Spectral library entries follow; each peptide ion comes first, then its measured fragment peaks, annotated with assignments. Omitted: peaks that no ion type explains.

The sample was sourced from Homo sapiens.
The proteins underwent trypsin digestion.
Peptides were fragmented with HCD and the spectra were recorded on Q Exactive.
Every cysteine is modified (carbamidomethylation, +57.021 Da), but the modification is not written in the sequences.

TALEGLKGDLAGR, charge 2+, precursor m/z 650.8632
102.0547(3) (E immonium),
145.0969(26) (a2),
157.1333(3) (internal-AL-28),
158.0915(3) (y1-17),
173.0919(53) (b2),
175.1188(11) (y1),
185.1284(4) (internal-AL),
187.0703(3) (internal-EG),
215.1126(2) (y2-17),
215.1387(6) (internal-LE-28),
232.1399(5) (y2),
242.1849(2) (internal-LK),
243.1336(14) (internal-LE),
268.1644(3) (b3-18),
286.1757(25) (b3),
300.1549(15) (internal-LEG),
303.1770(6) (y3),
358.7055(9) (y7(2+)),
371.1909(3) (internal-ALEG),
387.2245(4) (a4),
397.2067(2) (b4-18),
415.2167(6) (b4),
416.2608(41) (y4),
443.7577(22) (y9(2+)),
454.2286(10) (b5-18),
472.2397(11) (b5),
499.2737(16) (y10-18(2+)),
508.2793(29) (y10(2+)),
531.2869(8) (y5),
555.8155(2) (y11-18(2+)),
557.3281(6) (a6),
564.8208(57) (y11(2+)),
567.3135(5) (b6-18),
585.3231(5) (b6),
588.3083(86) (y6),
600.3399(20) (y12(2+)),
641.8576(12) (precursor-18(2+)),
716.4034(68) (y7),
829.4877(20) (y8),
869.4832(4) (y9-17),
885.4634(11) (b9),
886.5081(100) (y9),
997.5417(9) (y10-18),
1015.5504(64) (y10),
1128.6339(23) (y11)
ID confidence: 99%